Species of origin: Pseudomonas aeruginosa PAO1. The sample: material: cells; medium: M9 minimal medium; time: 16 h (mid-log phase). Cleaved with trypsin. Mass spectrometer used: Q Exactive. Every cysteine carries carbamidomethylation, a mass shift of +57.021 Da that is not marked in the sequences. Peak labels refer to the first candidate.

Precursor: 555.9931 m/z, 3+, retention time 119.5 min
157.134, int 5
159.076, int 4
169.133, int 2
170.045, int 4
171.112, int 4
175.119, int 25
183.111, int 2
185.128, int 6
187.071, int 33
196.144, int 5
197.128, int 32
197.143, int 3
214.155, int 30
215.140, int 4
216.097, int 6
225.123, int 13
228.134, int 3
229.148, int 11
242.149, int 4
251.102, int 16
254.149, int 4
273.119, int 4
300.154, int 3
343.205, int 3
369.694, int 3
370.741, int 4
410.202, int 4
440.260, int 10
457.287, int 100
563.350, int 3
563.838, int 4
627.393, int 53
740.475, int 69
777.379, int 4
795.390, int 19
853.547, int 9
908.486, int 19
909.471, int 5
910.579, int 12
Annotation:
175.12 y1+
457.29 y4+
229.15 y4++
627.39 y6+
740.48 y7+
370.74 y7++
910.58 y9+
242.15 b2+
343.21 y3-NH3+
440.26 y4-NH3+
225.12 b2-NH3+
410.20 b4-H2O+
795.39 b8-H2O+
908.49 b9-H2O+
909.47 b9-NH3+
214.16 a2+
157.13 int(LA-CO)
159.08 int(TG)
169.13 int(VP-CO)
171.11 int(IG)
185.13 int(LA)
187.07 int(GE)
197.13 int(VP)
216.10 int(NT)
228.13 int(IN)
254.15 int(VPG)
273.12 int(NTG)
300.15 int(IGE)
Possible peptides:
1. QIGEINTGILAVPGKR	secure, 99%
Elemental formula: C73H128N22O22; Calculated monoisotopic mass: 1664.9574 Da; Error: +0.1 ppm; Matched intensity: 90%; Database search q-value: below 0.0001; Protein: Bifunctional protein GlmU (glmU, Q9HT22); Organism: Pseudomonas aeruginosa; Measured neutral mass: 1664.957 Da; Order taken from the database: Q1-I2, G3-T7, G8-I9, A11-V12, P13-K15